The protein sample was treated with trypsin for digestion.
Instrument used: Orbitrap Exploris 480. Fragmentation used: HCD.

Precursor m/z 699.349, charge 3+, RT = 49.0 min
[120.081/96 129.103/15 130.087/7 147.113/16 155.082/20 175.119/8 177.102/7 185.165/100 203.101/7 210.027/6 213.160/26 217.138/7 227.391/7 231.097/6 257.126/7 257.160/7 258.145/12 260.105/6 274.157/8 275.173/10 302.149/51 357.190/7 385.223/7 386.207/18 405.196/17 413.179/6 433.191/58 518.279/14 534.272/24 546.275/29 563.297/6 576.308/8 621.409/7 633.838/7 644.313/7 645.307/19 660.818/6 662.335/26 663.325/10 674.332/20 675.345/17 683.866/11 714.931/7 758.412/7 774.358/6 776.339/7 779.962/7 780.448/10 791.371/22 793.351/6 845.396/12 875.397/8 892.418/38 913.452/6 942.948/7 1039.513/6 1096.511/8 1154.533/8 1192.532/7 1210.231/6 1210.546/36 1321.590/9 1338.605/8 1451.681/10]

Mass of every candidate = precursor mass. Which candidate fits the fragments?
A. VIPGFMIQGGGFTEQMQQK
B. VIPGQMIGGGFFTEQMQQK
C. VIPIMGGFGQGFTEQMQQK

A. How many b and y ions match? 12 for A, 7 for B and 8 for C.

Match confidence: 0.99
Peak assignments: y1+ 147.113 | y2+ 275.173 | y4+ 534.272 | y5+ 662.335 | y6+ 791.371 | y7+ 892.418 | y9+ 1096.511 | y11+ 1210.546 | y12+ 1338.605 | y13+ 1451.681 | b2+ 213.160 | b7+ 758.412 | y1-H2O+ 129.103 | y1-NH3+ 130.087 | y2-H2O+ 257.160 | y2-NH3+ 258.145 | y3-NH3+ 386.207 | y5-NH3+ 645.307 | y6-NH3+ 774.358 | y7-NH3+ 875.397 | y11-H2O+ 1192.532 | y12-NH3+ 1321.590 | a2+ 185.165 | PG internal 155.082 | TE-CO internal 203.101 | TE internal 231.097 | QQ internal 257.126 | QM internal 260.105 | PGF internal 302.149 | PGFM internal 433.191 | PGFMI internal 546.275 | PGFMIQ internal 674.332 | immonium F 120.081